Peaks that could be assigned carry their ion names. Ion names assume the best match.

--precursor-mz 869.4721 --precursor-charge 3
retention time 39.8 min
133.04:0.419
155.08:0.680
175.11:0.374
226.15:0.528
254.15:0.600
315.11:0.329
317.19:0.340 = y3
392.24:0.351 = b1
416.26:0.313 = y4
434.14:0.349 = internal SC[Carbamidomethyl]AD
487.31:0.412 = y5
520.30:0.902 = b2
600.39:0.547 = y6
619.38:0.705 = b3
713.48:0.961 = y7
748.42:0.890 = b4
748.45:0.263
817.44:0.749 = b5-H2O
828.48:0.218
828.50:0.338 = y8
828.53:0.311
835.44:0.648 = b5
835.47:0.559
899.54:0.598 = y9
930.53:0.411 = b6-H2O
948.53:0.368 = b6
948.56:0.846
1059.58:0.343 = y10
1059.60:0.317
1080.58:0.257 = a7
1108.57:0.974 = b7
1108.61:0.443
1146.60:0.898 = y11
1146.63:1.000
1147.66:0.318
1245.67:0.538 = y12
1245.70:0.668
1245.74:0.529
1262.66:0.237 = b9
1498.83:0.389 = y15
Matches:
- [iTRAQ8plex]-SQVESLC[Carbamidomethyl]PGVVSC[Carbamidomethyl]ADILAVAAR, secure
Modified residues: an iTRAQ 8-plex tag on the N-terminus, carbamidomethylation on C7 and carbamidomethylation on C13
Matched intensity: 60%
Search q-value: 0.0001
Neutral mass: 2605.394 Da
Residues the ladder does not order: P8-G9, A20-R22

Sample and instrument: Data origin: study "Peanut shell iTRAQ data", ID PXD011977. Organism of origin: Arachis hypogaea. Recorded for this sample: run type: fraction series; material: shell; extract: high-pH reversed-phase peptide fraction; itraq channels: mixed treatment conditions. Protein digestion was performed with trypsin. These spectra were measured on TripleTOF 5600.